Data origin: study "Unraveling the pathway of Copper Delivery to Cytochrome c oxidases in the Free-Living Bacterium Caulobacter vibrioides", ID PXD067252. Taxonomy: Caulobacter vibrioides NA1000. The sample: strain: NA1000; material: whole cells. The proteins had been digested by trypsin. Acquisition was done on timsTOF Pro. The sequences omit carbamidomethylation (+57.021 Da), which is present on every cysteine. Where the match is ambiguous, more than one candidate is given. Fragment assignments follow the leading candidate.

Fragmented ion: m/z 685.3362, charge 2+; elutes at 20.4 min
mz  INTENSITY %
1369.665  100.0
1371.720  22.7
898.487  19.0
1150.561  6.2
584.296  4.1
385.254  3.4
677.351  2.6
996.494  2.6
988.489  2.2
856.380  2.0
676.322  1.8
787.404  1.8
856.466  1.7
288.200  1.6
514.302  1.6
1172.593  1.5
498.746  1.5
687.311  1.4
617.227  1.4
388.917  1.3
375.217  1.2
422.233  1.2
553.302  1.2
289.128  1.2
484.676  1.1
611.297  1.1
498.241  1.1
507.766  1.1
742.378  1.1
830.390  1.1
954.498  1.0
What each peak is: 288.200 is y2 +LR, 514.302 is y4 +PE, 898.487 is y8, 584.296 is y11^2 +PGN[Deamidated], 856.380 is b9, 996.494 is y9-17, 498.746 is y9-17^2, 1150.561 is y11-17, 676.322 is precursor-18^2, 1369.665 is precursor
Leading candidate: AMPGN[Deamidated]GGNRPELR
Confidence in the match: 85%
Modified residues: deamidation on N5; Elemental formula: C55H92N20O19S; Calculated monoisotopic mass: 1368.6568 Da; Precursor error: +0.7 ppm; Bond coverage: 4 of 12; Protein match: tRNA-specific 2-thiouridylase MnmA (mnmA, P58074); Species: Caulobacter vibrioides